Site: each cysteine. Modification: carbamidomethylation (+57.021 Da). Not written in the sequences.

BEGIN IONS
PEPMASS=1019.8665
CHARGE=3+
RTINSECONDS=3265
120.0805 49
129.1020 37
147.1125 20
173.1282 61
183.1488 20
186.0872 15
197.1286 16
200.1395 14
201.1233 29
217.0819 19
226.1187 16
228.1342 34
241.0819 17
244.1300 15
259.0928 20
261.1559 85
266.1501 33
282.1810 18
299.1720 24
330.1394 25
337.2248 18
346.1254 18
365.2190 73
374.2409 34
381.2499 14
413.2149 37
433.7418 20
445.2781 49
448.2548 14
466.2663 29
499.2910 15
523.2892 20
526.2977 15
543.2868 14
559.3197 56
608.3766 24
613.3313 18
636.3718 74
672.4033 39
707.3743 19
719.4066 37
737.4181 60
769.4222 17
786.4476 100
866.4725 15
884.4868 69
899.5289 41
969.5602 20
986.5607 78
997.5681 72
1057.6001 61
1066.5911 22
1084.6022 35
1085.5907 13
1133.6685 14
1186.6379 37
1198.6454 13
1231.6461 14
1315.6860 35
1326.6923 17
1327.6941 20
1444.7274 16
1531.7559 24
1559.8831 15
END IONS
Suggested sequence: TVPPAVTGITFLSGGQSEEEASINLNAINK
How sure: confident
Formula: C133H217N35O47 | Cleavages seen: 17 of 29 | Protein match: Fructose-bisphosphate aldolase A (ALDOA, P04075) | Protein positions: 260-289 | Protein's organism: Homo sapiens | Measured neutral mass: 3056.578 Da
Labelled peaks: y7 = 786.4476, y2 = 261.1559, y9 = 986.5607, internal VPPA = 365.2190, a2 = 173.1282, y10 = 1057.6001, y5 = 559.3197, immonium F = 120.0805, y4 = 445.2781, y8 = 899.5289, y6 = 672.4033, internal NLNA = 413.2149, y11 = 1186.6379, y1-H2O = 129.1020, b11 = 1084.6022, y12 = 1315.6860, internal IN = 228.1342, y3 = 374.2409, internal PPA = 266.1501, b5 = 466.2663, b2 = 201.1233, internal SGGQ = 330.1394, internal LNA = 299.1720, y14 = 1531.7559, b11-H2O = 1066.5911, internal PPAVTG = 523.2892, y1 = 147.1125, internal EE = 259.0928, internal SE = 217.0819, internal SEE = 346.1254, y7-NH3 = 769.4222, internal EE-H2O = 241.0819, internal VP = 197.1286, y13 = 1444.7274, y2-NH3 = 244.1300, internal GQ = 186.0872, b5-H2O = 448.2548, internal IN-CO = 200.1395

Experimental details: The sample comes from Homo sapiens. Recorded for this sample: strain: HEK293T; material: cells; genotype: overexpression of Flag-tagged Amuc_2172; treatment: bait: Flag-Amuc_2172; extract: anti-Flag immunoprecipitation. Proteolytic enzyme: trypsin. These are HCD spectra acquired on Orbitrap Fusion Lumos.